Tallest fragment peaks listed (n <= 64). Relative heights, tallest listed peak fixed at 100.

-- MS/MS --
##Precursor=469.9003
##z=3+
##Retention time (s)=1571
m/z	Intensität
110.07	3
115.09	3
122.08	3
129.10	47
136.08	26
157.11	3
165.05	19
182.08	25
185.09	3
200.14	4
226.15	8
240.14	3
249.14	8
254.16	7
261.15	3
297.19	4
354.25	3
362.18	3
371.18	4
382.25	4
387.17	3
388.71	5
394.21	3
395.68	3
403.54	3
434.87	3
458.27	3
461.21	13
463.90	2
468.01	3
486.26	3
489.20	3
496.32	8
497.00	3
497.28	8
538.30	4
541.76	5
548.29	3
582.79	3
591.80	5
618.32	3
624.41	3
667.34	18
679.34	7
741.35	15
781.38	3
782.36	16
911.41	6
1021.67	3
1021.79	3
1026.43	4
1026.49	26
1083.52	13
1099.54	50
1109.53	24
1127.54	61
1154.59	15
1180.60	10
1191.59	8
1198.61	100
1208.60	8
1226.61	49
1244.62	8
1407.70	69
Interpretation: RPKDEDERTVY
Confidence: 99%
Mods: none; Calculated mass: 1406.6790 Da; Precursor mass error: +0.0 ppm; Matched intensity: 61%; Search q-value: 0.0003; From protein: La-related protein 7 (LARP7, Q4G0J3); Protein positions: 118-128; Observed mass: 1406.679 Da; Residues whose order the peaks leave open: R1-P2
Matched peaks: 182.08 = y1 | 538.30 = y4 | 667.34 = y5 | 782.36 = y6 | 911.41 = y7 | 1026.43 = y8 | 254.16 = b2 | 382.25 = b3 | 497.28 = b4 | 249.14 = b4++ | 741.35 = b6 | 371.18 = b6++ | 1026.49 = b8 | 1127.54 = b9 | 1226.61 = b10 | 240.14 = b4-H2O++ | 362.18 = b6-H2O++ | 1109.53 = b9-H2O | 1208.60 = b10-H2O | 1099.54 = a9 | 1198.61 = a10 | 463.90 = parent-H2O+++ | 226.15 = internal-PK | 486.26 = internal-ERTV | 136.08 = Y immonium

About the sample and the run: Sample details: organism: Homo sapiens infected with Mycobacterium bovis BCG; strain: THP-1; material: macrophage-like cells (PMA-differentiated); treatment: infection with BCG-GFP; extract: HLA class I-bound peptides (W6/32 immunoprecipitation); fraction: pooled odd HPLC fractions. The peptides went into the measurement without being digested by a protease. Spectra were acquired on Orbitrap Fusion Lumos.